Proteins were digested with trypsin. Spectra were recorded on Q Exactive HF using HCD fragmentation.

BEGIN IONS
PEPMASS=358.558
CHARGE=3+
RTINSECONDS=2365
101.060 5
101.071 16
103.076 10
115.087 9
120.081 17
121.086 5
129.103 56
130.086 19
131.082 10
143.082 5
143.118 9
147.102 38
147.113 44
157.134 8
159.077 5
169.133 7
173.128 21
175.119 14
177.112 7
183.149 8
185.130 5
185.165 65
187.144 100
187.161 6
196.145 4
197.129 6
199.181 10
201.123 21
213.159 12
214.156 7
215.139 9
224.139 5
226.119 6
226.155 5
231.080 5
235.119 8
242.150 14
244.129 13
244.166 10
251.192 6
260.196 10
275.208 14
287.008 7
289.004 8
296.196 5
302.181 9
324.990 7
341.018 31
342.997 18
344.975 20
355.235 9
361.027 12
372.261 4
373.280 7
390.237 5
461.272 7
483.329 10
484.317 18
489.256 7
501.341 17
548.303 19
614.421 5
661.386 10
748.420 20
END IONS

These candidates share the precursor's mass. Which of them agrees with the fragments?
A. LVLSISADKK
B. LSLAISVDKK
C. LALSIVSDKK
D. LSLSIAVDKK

(A)
The number of matched b and y ions is 8 for A, 4 for B, 4 for C and 4 for D.

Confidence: 99%
Ions assigned: 129.103 y1-H2O, 130.086 y1-NH3, 147.113 y1, 185.165 a2, 213.159 b2, 275.208 y2, 390.237 y3, 461.272 y4, 548.303 y5, 661.386 y6, 748.420 y7